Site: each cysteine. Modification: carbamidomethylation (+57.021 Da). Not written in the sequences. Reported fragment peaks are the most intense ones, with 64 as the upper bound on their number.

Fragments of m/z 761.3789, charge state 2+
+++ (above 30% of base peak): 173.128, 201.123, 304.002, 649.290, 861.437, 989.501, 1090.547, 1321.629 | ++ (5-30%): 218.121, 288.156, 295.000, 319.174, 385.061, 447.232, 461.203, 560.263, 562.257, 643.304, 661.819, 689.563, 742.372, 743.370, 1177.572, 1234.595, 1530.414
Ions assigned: 319.174 = y3 +SGR, 447.232 = y4 +Q, 562.257 = y5 +D, 649.290 = y6 +S, 861.437 = y8 +VI, 989.501 = y9 +Q, 1090.547 = y10 +T, 1177.572 = y11 +S, 1234.595 = y12 +G, 1321.629 = y13 +S, 201.123 = b2 +TV, 288.156 = b3 +S, 643.304 = b7-18, 742.372 = b8-18, 743.370 = b8-17, 173.128 = a2
Top candidate: TVSGSTQVISDQSGR
P(correct): 0.99
Lower-ranked matches: none in contention
Modifications: none; Chemical formula: C60H104N20O26; Calculated mass: 1520.7431 Da; Precursor error: +0.1 ppm; Backbone bonds with an ion: 10 of 14; Source protein: Protein bassoon isoform X1 (bsna, A0AC58GCG4); Position in protein: 2575-2589; Observed mass: 1520.743 Da; Residues whose order the peaks leave open: T1-V2, V8-I9, S13-R15

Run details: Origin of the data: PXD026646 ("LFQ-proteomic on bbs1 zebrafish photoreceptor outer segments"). The sample material stems from Danio rerio. The sample: material: photoreceptor outer segments (retina); genotype: bbs1 knockout; time: adult, 5 months; extract: sucrose gradient enriched outer segments. Proteins were subjected to digestion with trypsin. The fragmentation method was HCD, and the measurements were made on Q Exactive HF.